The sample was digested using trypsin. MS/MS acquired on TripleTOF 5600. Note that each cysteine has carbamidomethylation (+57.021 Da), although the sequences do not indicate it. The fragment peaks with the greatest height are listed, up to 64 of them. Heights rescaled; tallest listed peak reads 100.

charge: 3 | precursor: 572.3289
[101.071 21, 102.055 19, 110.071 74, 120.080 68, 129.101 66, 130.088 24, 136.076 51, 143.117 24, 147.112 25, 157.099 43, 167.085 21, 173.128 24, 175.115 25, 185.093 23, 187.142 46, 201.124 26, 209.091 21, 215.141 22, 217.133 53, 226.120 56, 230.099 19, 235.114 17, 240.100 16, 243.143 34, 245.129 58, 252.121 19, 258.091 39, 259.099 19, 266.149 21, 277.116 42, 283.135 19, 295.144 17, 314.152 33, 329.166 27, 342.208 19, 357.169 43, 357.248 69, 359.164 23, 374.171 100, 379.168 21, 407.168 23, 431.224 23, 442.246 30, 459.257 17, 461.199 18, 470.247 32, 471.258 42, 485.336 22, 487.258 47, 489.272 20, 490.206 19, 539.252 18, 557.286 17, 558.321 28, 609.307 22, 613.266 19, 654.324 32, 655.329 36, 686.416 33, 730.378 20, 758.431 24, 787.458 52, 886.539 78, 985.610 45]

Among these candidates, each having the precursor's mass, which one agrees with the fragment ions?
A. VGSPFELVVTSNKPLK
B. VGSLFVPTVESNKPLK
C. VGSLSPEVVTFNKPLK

The answer is A. Matched b and y ions per candidate: 9 for A, 5 for B and 4 for C.

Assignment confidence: 0.99
Fragment ions:
| m/z | ion |
|---|---|
| 102.055 | E immonium |
| 120.080 | F immonium |
| 129.101 | a2 |
| 130.088 | y1-NH3 |
| 147.112 | y1 |
| 157.099 | b2 |
| 226.120 | b3-H2O |
| 357.248 | y3 |
| 374.171 | internal-PFE |
| 431.224 | internal-TSNK |
| 461.199 | internal-SPFE |
| 470.247 | b5-H2O |
| 485.336 | y4 |
| 489.272 | internal-FELV |
| 686.416 | y6 |
| 730.378 | b7 |
| 787.458 | y7 |
| 886.539 | y8 |
| 985.610 | y9 |